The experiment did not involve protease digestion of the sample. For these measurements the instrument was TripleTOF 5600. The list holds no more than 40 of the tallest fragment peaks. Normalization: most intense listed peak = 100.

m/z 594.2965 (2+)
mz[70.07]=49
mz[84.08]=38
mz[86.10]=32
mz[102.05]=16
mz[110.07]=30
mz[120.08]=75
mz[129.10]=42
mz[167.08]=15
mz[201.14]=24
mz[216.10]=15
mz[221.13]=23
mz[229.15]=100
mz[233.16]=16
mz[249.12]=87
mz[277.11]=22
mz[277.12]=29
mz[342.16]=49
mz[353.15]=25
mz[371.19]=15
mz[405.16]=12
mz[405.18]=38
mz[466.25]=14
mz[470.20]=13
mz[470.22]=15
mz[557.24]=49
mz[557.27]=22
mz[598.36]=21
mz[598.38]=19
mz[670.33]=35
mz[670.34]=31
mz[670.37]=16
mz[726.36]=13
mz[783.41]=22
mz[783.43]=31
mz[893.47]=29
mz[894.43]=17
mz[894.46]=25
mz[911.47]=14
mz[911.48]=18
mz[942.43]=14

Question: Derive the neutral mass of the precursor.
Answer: First m/z − 1.00728, then × 2: 1186.578 Da.

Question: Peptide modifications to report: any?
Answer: Negative.

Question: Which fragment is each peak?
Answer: [(249.12, "a2"), (120.08, "imm F"), (342.16, "y2"), (557.24, "y5"), (405.18, "b3"), (670.33, "y6"), (86.10, "imm L/I"), (110.07, "imm H"), (277.12, "b2"), (893.47, "y8-H2O"), (894.46, "y8-NH3"), (353.15, "internal SGAH"), (783.41, "y7"), (911.48, "y8"), (102.05, "imm E"), (371.19, "internal EQL"), (470.22, "y4"), (216.10, "internal SGA")]

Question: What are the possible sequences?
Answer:
1. FEQLLSGAHW	firm, 99%

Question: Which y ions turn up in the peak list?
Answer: y2, y4, y5, y6, y7 and y8.

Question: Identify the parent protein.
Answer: Glucose-6-phosphate isomerase (GPI, P06744), residues 293 to 302.